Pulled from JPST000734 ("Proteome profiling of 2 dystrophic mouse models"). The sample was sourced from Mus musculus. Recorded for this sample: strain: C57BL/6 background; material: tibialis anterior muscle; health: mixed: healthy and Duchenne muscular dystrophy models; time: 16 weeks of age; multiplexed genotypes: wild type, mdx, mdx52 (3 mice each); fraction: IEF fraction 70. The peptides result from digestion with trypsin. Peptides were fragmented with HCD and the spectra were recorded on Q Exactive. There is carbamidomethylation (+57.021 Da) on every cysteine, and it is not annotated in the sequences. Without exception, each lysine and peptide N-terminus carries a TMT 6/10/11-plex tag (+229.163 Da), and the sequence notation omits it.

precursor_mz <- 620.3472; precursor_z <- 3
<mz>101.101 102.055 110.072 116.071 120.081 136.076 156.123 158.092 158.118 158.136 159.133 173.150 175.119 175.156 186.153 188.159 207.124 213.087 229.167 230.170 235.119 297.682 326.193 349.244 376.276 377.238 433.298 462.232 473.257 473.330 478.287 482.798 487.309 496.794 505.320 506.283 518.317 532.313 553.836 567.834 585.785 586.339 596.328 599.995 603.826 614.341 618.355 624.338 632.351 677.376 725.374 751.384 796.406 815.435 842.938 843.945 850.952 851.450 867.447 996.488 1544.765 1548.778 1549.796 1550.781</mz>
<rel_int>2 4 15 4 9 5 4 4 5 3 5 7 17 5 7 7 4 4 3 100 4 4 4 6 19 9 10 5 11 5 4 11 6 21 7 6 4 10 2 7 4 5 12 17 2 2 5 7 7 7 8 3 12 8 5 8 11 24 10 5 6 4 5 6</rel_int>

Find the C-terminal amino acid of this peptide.
Lysine [K].

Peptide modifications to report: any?
Yes, dioxidation on M8.

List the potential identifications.
FEKEAAEM[Dioxidation]GK - 0.90

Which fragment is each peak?
- cleaved tag, 230.170
- b4++, 496.794
- y1, 376.276
- y3, 596.328
- y5, 796.406
- y2, 433.298
- b5++, 532.313
- y6, 867.447
- b1, 377.238
- Imm-F, 120.081
- y4, 725.374
- y8++, 677.376
- b7++, 632.351
- b6++, 567.834
- a1, 349.244
- b2, 506.283
- y7, 996.488
- Imm-E, 102.055
- a2, 478.287
- p-H2O+++, 614.341

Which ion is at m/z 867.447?
Identity of m/z 867.447: y6 - the last 6 residues (AAEMGK), charge 1+.

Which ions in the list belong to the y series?
y1, y2, y3, y4, y5, y6, y7 and y8.

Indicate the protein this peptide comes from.
Elongation factor 1-alpha 1 (Eef1a1, P10126), residues 42 to 51; number of other genes with the same peptide: 1.